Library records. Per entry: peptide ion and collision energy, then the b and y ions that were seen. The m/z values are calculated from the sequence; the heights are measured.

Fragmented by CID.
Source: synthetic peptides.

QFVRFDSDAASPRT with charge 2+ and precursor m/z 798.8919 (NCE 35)
373.219, 5% "y3";
460.251, 3% "y4";
531.289, 5% "y5";
602.326, 100% "y6";
611.794, 2% "y11++";
661.312, 5% "b12++";
678.372, 2% "b5";
717.353, 5% "y7";
734.863, 3% "y13++";
739.363, 36% "b13++";
793.399, 11% "b6";
804.385, 14% "y8";
880.431, 2% "b7";
919.412, 5% "y9";
995.458, 72% "b8";
1066.480, 11% "y10";
1137.532, 5% "b10";
1224.564, 8% "b11"

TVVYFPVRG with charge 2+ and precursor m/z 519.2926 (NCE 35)
201.123, 43% "b2";
232.140, 2% "y2";
288.169, 4% "y5++";
300.192, 29% "b3";
419.235, 36% "y7++";
428.262, 42% "y4";
463.255, 22% "b4";
481.777, 7% "b8++";
575.330, 58% "y5";
610.324, 15% "b5";
738.393, 67% "y6";
806.445, 1% "b7";
837.462, 100% "y7"

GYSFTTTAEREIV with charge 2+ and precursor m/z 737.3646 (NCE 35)
231.170, 1% "y2";
516.314, 6% "y4";
556.240, 2% "b5";
557.762, 3% "b10++";
622.283, 53% "b11++";
627.322, 3% "y11++";
645.357, 8% "y5";
657.288, 5% "b6";
678.825, 100% "b12++";
708.854, 2% "y12++";
716.394, 6% "y6";
758.336, 1% "b7";
817.441, 7% "y7";
829.373, 2% "b8";
918.489, 6% "y8";
958.415, 2% "b9";
1019.537, 5% "y9";
1114.516, 5% "b10";
1243.559, 24% "b11"

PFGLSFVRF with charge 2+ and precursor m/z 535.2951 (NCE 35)
166.086, 13% "y1";
245.128, 10% "b2";
284.666, 1% "y4++";
302.150, 6% "b3";
322.187, 22% "y2";
415.234, 9% "b4";
421.256, 31% "y3";
452.756, 100% "b8++";
486.769, 3% "y8++";
502.266, 28% "b5";
568.324, 83% "y4";
649.334, 11% "b6";
655.356, 18% "y5";
748.403, 9% "b7";
768.440, 3% "y6";
825.462, 26% "y7";
904.504, 20% "b8";
972.530, 5% "y8"

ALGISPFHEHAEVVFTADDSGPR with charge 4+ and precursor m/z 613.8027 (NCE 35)
329.193, 12% "y3";
416.225, 18% "y4";
531.252, 18% "y5";
579.298, 24% "b16+++";
602.977, 6% "b17+++";
641.320, 18% "b18+++";
646.279, 41% "y6";
679.662, 24% "b19+++";
694.852, 35% "b13++";
708.673, 24% "b20+++";
717.316, 12% "y7";
744.386, 35% "b14++";
750.857, 100% "y14++";
756.694, 12% "y21+++";
818.364, 41% "y8";
868.444, 29% "b16++";
903.962, 12% "b17++"

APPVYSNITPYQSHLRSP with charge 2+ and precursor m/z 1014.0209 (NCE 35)
359.204, 4% "y3";
365.218, 3% "b4";
472.288, 5% "y4";
528.282, 8% "b5";
609.347, 6% "y5";
615.314, 3% "b6";
696.379, 18% "y6";
729.357, 4% "b7";
824.437, 12% "y7";
831.915, 5% "y14++";
842.441, 28% "b8";
881.450, 4% "y15++";
912.973, 34% "b16++";
929.976, 21% "y16++";
943.488, 28% "b9";
956.489, 73% "b17++";
978.502, 38% "y17++";
987.501, 5% "y8";
1040.541, 2% "b10";
1084.553, 100% "y9";
1185.601, 76% "y10";
1203.604, 3% "b11";
1298.685, 9% "y11";
1331.663, 6% "b12";
1412.728, 12% "y12";
1418.695, 2% "b13";
1499.760, 18% "y13";
1555.754, 5% "b14";
1662.823, 9% "y14";
1668.838, 5% "b15";
1761.892, 3% "y15";
1858.945, 12% "y16"

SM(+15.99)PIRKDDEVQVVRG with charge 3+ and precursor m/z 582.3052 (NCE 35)
235.075, 3% "b2";
331.209, 2% "y3";
422.721, 2% "b7++";
430.277, 5% "y4";
480.234, 5% "b8++";
544.756, 4% "b9++";
558.336, 11% "y5";
572.801, 5% "y10++";
650.852, 1% "y11++";
657.404, 4% "y6";
658.319, 3% "b11++";
707.853, 2% "b12++";
755.920, 100% "y13++";
757.388, 18% "b13++";
786.447, 6% "y7";
901.474, 2% "y8"

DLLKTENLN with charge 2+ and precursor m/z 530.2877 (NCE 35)
229.118, 59% "b2";
235.652, 1% "b4++";
246.145, 3% "y2";
342.202, 35% "b3";
359.690, 2% "y6++";
360.188, 6% "y3";
407.719, 7% "b7++";
416.232, 4% "y7++";
464.261, 42% "b8++";
470.297, 11% "b4";
472.774, 7% "y8++";
489.230, 3% "y4";
571.345, 5% "b5";
590.278, 10% "y5";
700.388, 21% "b6";
718.373, 31% "y6";
814.430, 100% "b7";
831.457, 39% "y7";
927.515, 61% "b8"

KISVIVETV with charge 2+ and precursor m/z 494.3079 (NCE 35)
219.134, 39% "y2";
242.186, 4% "b2";
329.218, 5% "b3";
348.177, 42% "y3";
385.245, 5% "b7++";
428.287, 32% "b4";
435.768, 54% "b8++";
447.245, 44% "y4";
541.371, 82% "b5";
560.329, 25% "y5";
640.439, 100% "b6";
659.397, 4% "y6";
746.429, 5% "y7";
769.482, 67% "b7";
870.529, 47% "b8"

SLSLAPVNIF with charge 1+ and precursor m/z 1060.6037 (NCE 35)
472.277, 3% "b5";
569.329, 2% "b6";
589.334, 100% "y5";
660.372, 25% "y6";
668.398, 6% "b7";
773.456, 4% "y7";
782.441, 8% "b8";
860.488, 25% "y8";
895.525, 80% "b9"

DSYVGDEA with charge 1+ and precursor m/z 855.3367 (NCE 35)
366.130, 9% "b3";
391.146, 2% "y4";
465.198, 22% "b4";
490.214, 31% "y5";
522.219, 5% "b5";
637.246, 24% "b6";
653.278, 18% "y6";
740.310, 1% "y7";
766.289, 100% "b7"

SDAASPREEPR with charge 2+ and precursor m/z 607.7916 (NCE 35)
175.119, 2% "y1";
272.172, 48% "y2";
274.103, 2% "b3";
401.214, 2% "y3";
471.244, 1% "y8++";
506.762, 100% "y9++";
520.736, 2% "b10++";
530.257, 2% "y4";
564.276, 1% "y10++";
685.326, 2% "b7";
814.369, 7% "b8";
943.412, 76% "b9"

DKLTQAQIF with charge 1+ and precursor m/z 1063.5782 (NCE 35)
357.213, 1% "b3";
586.320, 6% "b5";
606.325, 1% "y5";
657.357, 11% "b6";
707.372, 3% "y6";
785.415, 25% "b7";
820.456, 2% "y7";
898.499, 100% "b8";
948.551, 12% "y8"